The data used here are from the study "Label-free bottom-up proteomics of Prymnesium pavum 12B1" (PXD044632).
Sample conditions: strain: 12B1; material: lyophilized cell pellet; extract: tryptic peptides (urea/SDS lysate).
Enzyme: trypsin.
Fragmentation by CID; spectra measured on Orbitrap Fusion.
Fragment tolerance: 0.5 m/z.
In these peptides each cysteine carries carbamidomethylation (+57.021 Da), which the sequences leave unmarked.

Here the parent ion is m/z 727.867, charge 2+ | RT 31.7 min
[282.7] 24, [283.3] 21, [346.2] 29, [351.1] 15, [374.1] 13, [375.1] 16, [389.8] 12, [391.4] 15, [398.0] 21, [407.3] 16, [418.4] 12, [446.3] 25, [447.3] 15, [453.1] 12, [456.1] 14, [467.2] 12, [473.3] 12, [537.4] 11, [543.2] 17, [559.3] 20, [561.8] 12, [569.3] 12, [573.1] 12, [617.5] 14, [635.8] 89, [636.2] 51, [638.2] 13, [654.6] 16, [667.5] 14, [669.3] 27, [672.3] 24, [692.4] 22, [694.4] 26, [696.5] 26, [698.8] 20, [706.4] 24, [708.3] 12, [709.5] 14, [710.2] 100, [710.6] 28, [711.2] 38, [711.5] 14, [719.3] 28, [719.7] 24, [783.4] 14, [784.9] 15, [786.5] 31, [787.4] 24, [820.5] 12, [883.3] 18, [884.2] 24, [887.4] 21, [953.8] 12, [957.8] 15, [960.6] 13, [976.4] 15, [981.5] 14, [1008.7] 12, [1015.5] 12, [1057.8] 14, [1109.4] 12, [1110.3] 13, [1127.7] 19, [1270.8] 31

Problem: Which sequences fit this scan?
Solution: ALPASGATGGPGATNGR (secure, 99%)

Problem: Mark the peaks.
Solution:
346.2 y3+ +NGR
672.3 y7+
786.5 y9+ +GG
887.4 y10+ +T
1015.5 y12+ +GA
1270.8 y15+ +PAS
635.8 y15++
692.4 y16++ +L
669.3 b8+
783.4 b10+ +GG
1109.4 b14+
708.3 b9-H2O+

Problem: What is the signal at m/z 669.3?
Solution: m/z 669.3, ion b8+, the first 8 residues (ALPASGAT), charge 1+.

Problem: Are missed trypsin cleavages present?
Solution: Zero.

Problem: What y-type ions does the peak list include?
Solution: y3, y7, y9, y10, y12, y15 and y16.

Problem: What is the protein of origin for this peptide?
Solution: Uncharacterized protein (AB1Y20_001188, A0AB34KB99), residues 149 to 165.